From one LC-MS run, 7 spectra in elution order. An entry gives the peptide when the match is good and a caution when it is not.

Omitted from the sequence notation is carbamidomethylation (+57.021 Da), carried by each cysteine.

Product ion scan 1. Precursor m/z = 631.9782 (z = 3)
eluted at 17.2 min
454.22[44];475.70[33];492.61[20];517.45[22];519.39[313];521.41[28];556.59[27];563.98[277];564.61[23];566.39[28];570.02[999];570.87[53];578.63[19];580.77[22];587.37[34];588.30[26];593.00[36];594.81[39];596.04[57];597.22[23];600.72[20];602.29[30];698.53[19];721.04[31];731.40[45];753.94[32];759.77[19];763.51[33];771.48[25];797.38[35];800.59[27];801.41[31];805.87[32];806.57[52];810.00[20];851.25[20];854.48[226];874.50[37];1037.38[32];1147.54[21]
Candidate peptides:
  ADPNTCRGDSGGPLIVHK [90%]
Error: -1.9 ppm; Matched intensity: 58%; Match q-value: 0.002
Interpreted peaks:
454.22[44] y9++;475.70[33] ?;492.61[20] ?;517.45[22] ?;519.39[313] ?;521.41[28] ?;556.59[27] ?;563.98[277] y16-H2O+++;564.61[23] ?;566.39[28] b11++;570.02[999] y16+++;570.87[53] ?;578.63[19] ?;580.77[22] ?;587.37[34] ?;588.30[26] ?;593.00[36] ?;594.81[39] b12++;596.04[57] ?;597.22[23] ?;600.72[20] ?;602.29[30] ?;698.53[19] ?;721.04[31] ?;731.40[45] ?;753.94[32] ?;759.77[19] ?;763.51[33] y7;771.48[25] ?;797.38[35] ?;800.59[27] ?;801.41[31] ?;805.87[32] ?;806.57[52] ?;810.00[20] ?;851.25[20] ?;854.48[226] y16++;874.50[37] b17++;1037.38[32] ?;1147.54[21] ?

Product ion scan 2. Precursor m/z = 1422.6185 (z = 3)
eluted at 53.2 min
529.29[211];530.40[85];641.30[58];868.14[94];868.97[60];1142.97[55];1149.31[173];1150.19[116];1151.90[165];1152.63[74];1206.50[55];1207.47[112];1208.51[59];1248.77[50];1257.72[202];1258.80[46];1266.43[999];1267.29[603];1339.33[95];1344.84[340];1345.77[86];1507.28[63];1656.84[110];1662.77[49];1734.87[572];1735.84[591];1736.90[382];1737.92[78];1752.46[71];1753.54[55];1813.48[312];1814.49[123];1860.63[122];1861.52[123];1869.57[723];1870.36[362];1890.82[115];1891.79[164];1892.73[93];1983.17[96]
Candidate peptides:
  FSPATHPSEGLEEN[+0.9840]YCRNPDNDPQGPWCYTTDPEKR [20%]
  FSPATHPSEGLEENYCRN[+0.9840]PDNDPQGPWCYTTDPEKR [20%]
  FSPATHPSEGLEENYCRNPDN[+0.9840]DPQGPWCYTTDPEKR [5%]
  FSPATHPSEGLEENYCRNPDNDPQ[+0.9840]GPWCYTTDPEKR [5%]
Interpreted peaks (best match):
529.29[211] y4;530.40[85] y4 iso1;641.30[58] b6;868.14[94] y14++;868.97[60] ?;1142.97[55] b20-H2O++;1149.31[173] ?;1150.19[116] ?;1151.90[165] b20++;1152.63[74] ?;1206.50[55] ?;1207.47[112] ?;1208.51[59] ?;1248.77[50] ?;1257.72[202] b22-H2O++;1258.80[46] ?;1266.43[999] b22++;1267.29[603] ?;1339.33[95] ?;1344.84[340] y34+++;1345.77[86] ?;1507.28[63] y24++;1656.84[110] y27++;1662.77[49] ?;1734.87[572] y14;1735.84[591] y14 iso1;1736.90[382] ?;1737.92[78] ?;1752.46[71] b30-H2O++;1753.54[55] ?;1813.48[312] y30++;1814.49[123] ?;1860.63[122] b32-H2O++ or b32-NH3++;1861.52[123] ?;1869.57[723] b32++;1870.36[362] ?;1890.82[115] ?;1891.79[164] ?;1892.73[93] ?;1983.17[96] ?

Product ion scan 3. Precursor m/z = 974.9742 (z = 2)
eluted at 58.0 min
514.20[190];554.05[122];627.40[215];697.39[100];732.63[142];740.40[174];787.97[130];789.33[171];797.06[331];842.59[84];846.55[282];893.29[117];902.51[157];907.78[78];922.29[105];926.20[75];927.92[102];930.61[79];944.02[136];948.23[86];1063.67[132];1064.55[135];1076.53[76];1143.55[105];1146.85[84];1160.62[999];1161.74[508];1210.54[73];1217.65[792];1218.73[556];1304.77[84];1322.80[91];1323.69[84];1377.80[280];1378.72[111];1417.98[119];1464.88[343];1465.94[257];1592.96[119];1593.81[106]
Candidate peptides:
  EQVQSCGPPPELLNGN[-17.0265]VK [35%]
  EQVQSCGPPPELLN[-17.0265]GNVK [35%]
Interpreted peaks (best match):
514.20[190] y5;554.05[122] ?;627.40[215] y6;697.39[100] ?;732.63[142] ?;740.40[174] y7;787.97[130] y15-H2O++;789.33[171] b7;797.06[331] y15++;842.59[84] ?;846.55[282] y16++;893.29[117] ?;902.51[157] ?;907.78[78] ?;922.29[105] ?;926.20[75] ?;927.92[102] ?;930.61[79] ?;944.02[136] ?;948.23[86] ?;1063.67[132] y10;1064.55[135] ?;1076.53[76] ?;1143.55[105] ?;1146.85[84] ?;1160.62[999] y11;1161.74[508] y11 iso1;1210.54[73] ?;1217.65[792] y12;1218.73[556] y12 iso1;1304.77[84] b12-H2O;1322.80[91] b12;1323.69[84] b12 iso1;1377.80[280] y13;1378.72[111] y13 iso1;1417.98[119] ?;1464.88[343] y14;1465.94[257] y14 iso1;1592.96[119] y15;1593.81[106] y15 iso1

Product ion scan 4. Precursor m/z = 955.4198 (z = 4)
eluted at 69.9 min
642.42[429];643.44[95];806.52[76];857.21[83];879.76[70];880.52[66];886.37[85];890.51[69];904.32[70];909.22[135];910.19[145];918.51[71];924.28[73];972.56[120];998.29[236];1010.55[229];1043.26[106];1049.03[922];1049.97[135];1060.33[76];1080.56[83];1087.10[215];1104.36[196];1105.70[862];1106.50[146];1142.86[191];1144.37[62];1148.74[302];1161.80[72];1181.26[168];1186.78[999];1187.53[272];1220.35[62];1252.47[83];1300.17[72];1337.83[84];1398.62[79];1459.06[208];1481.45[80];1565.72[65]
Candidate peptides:
  FLDQGLDDNYCRNPDGSERPWCYTTDPQIER isolated at M+1 [35%]
Interpreted peaks:
642.42[429] y5;643.44[95] y5 iso1;806.52[76] b13++;857.21[83] ?;879.76[70] y21+++;880.52[66] ?;886.37[85] b8-H2O;890.51[69] ?;904.32[70] b8;909.22[135] ?;910.19[145] ?;918.51[71] ?;924.28[73] ?;972.56[120] ?;998.29[236] y16++;1010.55[229] y24+++;1043.26[106] ?;1049.03[922] b18++ or y25+++;1049.97[135] ?;1060.33[76] ?;1080.56[83] ?;1087.10[215] ?;1104.36[196] ?;1105.70[862] y27+++;1106.50[146] ?;1142.86[191] ?;1144.37[62] ?;1148.74[302] ?;1161.80[72] ?;1181.26[168] ?;1186.78[999] y29+++;1187.53[272] ?;1220.35[62] ?;1252.47[83] ?;1300.17[72] ?;1337.83[84] ?;1398.62[79] ?;1459.06[208] ?;1481.45[80] ?;1565.72[65] y12

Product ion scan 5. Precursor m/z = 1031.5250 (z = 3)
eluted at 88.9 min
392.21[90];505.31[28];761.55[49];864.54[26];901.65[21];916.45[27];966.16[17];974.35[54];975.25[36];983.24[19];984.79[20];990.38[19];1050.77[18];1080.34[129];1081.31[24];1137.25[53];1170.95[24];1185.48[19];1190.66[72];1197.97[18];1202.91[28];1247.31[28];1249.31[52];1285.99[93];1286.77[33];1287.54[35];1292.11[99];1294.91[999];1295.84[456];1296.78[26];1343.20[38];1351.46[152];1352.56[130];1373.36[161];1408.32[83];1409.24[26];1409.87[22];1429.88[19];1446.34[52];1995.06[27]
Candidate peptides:
  [+27.9949]-IHILPSMNPDGYEVAAAQGPNKPGYLVGR [35%]
Interpreted peaks:
392.21[90] b3;505.31[28] b4;761.55[49] y7;864.54[26] ?;901.65[21] ?;916.45[27] b8-H2O;966.16[17] ?;974.35[54] y19++;975.25[36] ?;983.24[19] ?;984.79[20] ?;990.38[19] ?;1050.77[18] ?;1080.34[129] y21++;1081.31[24] ?;1137.25[53] y22++;1170.95[24] ?;1185.48[19] ?;1190.66[72] ?;1197.97[18] ?;1202.91[28] y23++;1247.31[28] ?;1249.31[52] ?;1285.99[93] y12 or y25-H2O++;1286.77[33] ?;1287.54[35] ?;1292.11[99] ?;1294.91[999] y25++;1295.84[456] ?;1296.78[26] ?;1343.20[38] ?;1351.46[152] y26++;1352.56[130] ?;1373.36[161] ?;1408.32[83] ?;1409.24[26] ?;1409.87[22] ?;1429.88[19] ?;1446.34[52] ?;1995.06[27] ?

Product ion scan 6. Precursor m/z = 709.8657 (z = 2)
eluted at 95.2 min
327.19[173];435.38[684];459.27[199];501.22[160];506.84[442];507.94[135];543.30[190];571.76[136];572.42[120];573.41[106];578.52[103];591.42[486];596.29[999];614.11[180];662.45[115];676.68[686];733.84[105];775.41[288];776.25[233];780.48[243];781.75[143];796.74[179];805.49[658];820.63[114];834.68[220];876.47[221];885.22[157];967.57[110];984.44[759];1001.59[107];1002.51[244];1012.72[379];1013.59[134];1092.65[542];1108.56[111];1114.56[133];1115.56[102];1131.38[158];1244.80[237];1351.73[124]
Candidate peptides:
  [+27.9949]-QAVDTAVDGVFIR [90%]
Error: -2.3 ppm; Matched intensity: 55%; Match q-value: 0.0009
Interpreted peaks:
327.19[173] b3;435.38[684] y3;459.27[199] ?;501.22[160] ?;506.84[442] ?;507.94[135] ?;543.30[190] b5;571.76[136] ?;572.42[120] ?;573.41[106] ?;578.52[103] ?;591.42[486] y5;596.29[999] y11++ or b6-H2O;614.11[180] b6;662.45[115] ?;676.68[686] ?;733.84[105] ?;775.41[288] ?;776.25[233] ?;780.48[243] ?;781.75[143] ?;796.74[179] ?;805.49[658] y7;820.63[114] ?;834.68[220] ?;876.47[221] y8;885.22[157] b9;967.57[110] b10-NH3;984.44[759] b10;1001.59[107] ?;1002.51[244] ?;1012.72[379] ?;1013.59[134] ?;1092.65[542] y10;1108.56[111] ?;1114.56[133] b11-NH3;1115.56[102] b11-NH3 iso1;1131.38[158] b11;1244.80[237] b12 or y12-H2O;1351.73[124] ?

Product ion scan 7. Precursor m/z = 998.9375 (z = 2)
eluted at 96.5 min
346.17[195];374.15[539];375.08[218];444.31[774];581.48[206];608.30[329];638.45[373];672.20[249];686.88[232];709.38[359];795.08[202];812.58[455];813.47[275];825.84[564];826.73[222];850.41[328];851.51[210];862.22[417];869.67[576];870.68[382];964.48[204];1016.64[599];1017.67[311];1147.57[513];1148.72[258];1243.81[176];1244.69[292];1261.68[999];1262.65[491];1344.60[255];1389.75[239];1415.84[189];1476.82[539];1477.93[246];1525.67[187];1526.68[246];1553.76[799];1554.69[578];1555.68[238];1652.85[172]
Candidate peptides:
  [+27.9949]-MDVFSQNMFCAGHPSLK [80%]
Interpreted peaks:
346.17[195] a3;374.15[539] b3;375.08[218] ?;444.31[774] y4;581.48[206] y5;608.30[329] b5;638.45[373] y6;672.20[249] ?;686.88[232] ?;709.38[359] y7;795.08[202] ?;812.58[455] y14++;813.47[275] ?;825.84[564] b14++;826.73[222] ?;850.41[328] b7;851.51[210] ?;862.22[417] y15++;869.67[576] y8 or b15++;870.68[382] ?;964.48[204] b8-NH3;1016.64[599] y9;1017.67[311] y9 iso1;1147.57[513] y10;1148.72[258] y10 iso1;1243.81[176] ?;1244.69[292] y11-NH3;1261.68[999] y11;1262.65[491] y11 iso1;1344.60[255] ?;1389.75[239] y12;1415.84[189] ?;1476.82[539] y13;1477.93[246] y13 iso1;1525.67[187] a13;1526.68[246] ?;1553.76[799] b13;1554.69[578] b13 iso1;1555.68[238] ?;1652.85[172] ?

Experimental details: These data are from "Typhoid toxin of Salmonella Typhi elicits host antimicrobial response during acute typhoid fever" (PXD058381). Taxon: Homo sapiens. Plasma immunodepleted of 14 abundant proteins (MARS-14), acetone precipitated, S-Trap trypsin digestion; nanoLC (125 min gradient, C18) on Orbitrap Elite, label-free quantification with MaxQuant. The sample: material: blood plasma, immunodepleted of 14 abundant proteins. Digestion enzyme: trypsin. Mass spectrometer: LTQ Orbitrap Elite. Fragmentation method: CID. Fragments were measured at unit resolution, so match them within 0.5 m/z.